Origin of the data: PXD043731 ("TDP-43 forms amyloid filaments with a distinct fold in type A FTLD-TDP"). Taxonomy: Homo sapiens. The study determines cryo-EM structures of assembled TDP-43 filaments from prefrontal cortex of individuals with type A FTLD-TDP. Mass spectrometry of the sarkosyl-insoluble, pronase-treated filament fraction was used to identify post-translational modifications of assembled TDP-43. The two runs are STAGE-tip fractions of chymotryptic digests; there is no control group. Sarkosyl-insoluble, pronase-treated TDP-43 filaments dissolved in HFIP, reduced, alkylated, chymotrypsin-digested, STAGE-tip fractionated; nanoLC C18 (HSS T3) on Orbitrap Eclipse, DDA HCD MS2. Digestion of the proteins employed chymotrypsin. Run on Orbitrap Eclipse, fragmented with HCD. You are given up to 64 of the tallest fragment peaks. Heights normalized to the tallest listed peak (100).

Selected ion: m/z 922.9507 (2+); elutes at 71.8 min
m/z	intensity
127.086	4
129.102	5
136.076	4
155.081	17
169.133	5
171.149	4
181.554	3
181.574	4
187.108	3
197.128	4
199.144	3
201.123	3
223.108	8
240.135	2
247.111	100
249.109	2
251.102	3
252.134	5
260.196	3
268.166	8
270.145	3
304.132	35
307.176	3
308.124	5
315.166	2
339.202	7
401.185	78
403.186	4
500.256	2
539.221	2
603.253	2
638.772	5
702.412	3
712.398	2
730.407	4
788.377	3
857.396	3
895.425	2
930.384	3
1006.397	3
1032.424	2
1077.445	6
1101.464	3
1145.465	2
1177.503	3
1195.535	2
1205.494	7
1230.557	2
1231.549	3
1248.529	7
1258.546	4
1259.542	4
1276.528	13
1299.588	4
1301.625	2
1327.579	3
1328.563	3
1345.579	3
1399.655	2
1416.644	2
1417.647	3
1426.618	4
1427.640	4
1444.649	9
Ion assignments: 136.076 [imm Y], 539.221 [b9++], 603.253 [b10++], 638.772 [b11++], 857.396 [b16++], 1006.397 [b8], 1077.445 [b9], 1177.503 [a10], 1205.494 [b10], 1248.529 [a11], 1276.528 [b11]
Likeliest peptide: RPDEGYC(+57.02)QAQAPVAAVL (prob. 0.50)